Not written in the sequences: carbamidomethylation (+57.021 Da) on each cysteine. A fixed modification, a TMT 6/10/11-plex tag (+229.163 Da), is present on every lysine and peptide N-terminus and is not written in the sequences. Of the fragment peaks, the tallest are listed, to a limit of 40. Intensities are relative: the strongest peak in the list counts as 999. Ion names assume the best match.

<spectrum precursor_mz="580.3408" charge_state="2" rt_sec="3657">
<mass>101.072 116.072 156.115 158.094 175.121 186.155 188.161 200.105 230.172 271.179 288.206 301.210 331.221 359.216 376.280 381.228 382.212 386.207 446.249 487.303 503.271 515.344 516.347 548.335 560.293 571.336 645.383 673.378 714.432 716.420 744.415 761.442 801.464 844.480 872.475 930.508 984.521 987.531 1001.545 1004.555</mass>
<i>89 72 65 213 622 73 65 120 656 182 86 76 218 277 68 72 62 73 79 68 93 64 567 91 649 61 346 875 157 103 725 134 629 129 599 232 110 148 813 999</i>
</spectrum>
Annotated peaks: 175.121 [y1+], 288.206 [y2+], 487.303 [y4+], 714.432 [y7+], 801.464 [y8+], 359.216 [b1+], 446.249 [b2+], 503.271 [b3+], 560.293 [b4+], 673.378 [b5+], 744.415 [b6+], 872.475 [b7+], 158.094 [y1-NH3+], 271.179 [y2-NH3+], 331.221 [a1+], 645.383 [a5+], 716.420 [a6+], 844.480 [a7+], 571.336 [precursor-H2O++], 200.105 [AQ internal], 101.072 [imm. Q], 230.172 [whole tag]
Call: ESGGLAQIR
Estimated confidence: secure, 99%
Not ruled out: none
Elemental formula: C46[13C]4H87N14[15N]O16
Mass error: +9.5 ppm
Source protein: L-lactate permease (Dhaf_3391, B8G2Q9)
Precursor neutral mass: 1158.667 Da
Cleavage: one end was not made by the enzyme
Order taken from the database: none

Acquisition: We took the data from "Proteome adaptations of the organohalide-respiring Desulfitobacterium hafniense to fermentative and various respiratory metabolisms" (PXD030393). Source organism: Desulfitobacterium hafniense DCB-2. Experimental condition: strain: DCB-2; material: cells; extract: OFF-Gel peptide fraction; fraction: 07. The sample was digested using trypsin. Spectra were recorded on Orbitrap Fusion Lumos using HCD fragmentation.